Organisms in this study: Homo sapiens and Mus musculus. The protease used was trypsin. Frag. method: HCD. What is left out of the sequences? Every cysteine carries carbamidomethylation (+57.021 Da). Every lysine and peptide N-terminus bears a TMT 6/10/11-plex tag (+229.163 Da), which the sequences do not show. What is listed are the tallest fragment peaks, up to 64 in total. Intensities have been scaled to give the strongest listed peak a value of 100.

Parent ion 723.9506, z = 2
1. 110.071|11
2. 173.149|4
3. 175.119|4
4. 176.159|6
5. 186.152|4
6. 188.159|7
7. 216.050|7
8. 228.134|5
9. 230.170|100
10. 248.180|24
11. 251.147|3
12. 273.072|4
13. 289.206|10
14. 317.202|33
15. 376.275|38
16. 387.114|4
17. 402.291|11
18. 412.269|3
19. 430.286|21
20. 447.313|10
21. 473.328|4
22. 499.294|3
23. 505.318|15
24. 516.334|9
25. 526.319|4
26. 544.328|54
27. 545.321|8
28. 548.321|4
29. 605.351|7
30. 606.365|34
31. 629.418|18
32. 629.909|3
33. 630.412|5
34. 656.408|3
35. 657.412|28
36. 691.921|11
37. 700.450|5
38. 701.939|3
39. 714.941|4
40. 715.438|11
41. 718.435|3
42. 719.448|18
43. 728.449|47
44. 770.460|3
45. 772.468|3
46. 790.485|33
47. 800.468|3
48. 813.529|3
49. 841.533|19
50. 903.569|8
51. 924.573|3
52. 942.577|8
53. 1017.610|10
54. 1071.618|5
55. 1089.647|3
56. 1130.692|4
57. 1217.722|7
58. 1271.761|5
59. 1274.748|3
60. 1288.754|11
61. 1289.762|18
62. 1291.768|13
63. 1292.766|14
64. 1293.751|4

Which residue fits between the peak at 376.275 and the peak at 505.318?
That is a gap of 129.043, so it matches glutamate (E) (residue mass 129.043).

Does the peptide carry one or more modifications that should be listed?
None.

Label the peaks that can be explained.
376.275 = y1 +K, 505.318 = y2 +E, 606.365 = y3 +T, 719.448 = y4 +I, 790.485 = y5 +A, 903.569 = y6 +I, 1017.610 = y7 +N, 1130.692 = y8 +L, 317.202 = b1 +S, 430.286 = b2 +L, 544.328 = b3 +N, 657.412 = b4 +I, 728.449 = b5 +A, 841.533 = b6 +I, 942.577 = b7 +T, 1071.618 = b8 +E, 772.468 = y5-H2O, 526.319 = b3-H2O, 924.573 = b7-H2O, 289.206 = a1, 402.291 = a2, 516.334 = a3, 629.418 = a4, 700.450 = a5, 714.941 = precursor-H2O 2+, 715.438 = precursor-NH3 2+, 228.134 = int. LN, 230.170 = intact tag

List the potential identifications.
SLNIAITEK, probability 0.99

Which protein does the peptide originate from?
Protein GPR107 (Gpr107, Q8BUV8, Mus musculus), residues 240 to 248.

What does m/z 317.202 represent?
m/z 317.202 is identified as b1, representing the first residue (S), charge 1+.

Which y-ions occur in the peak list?
y1, y2, y3, y4, y5, y6, y7 and y8.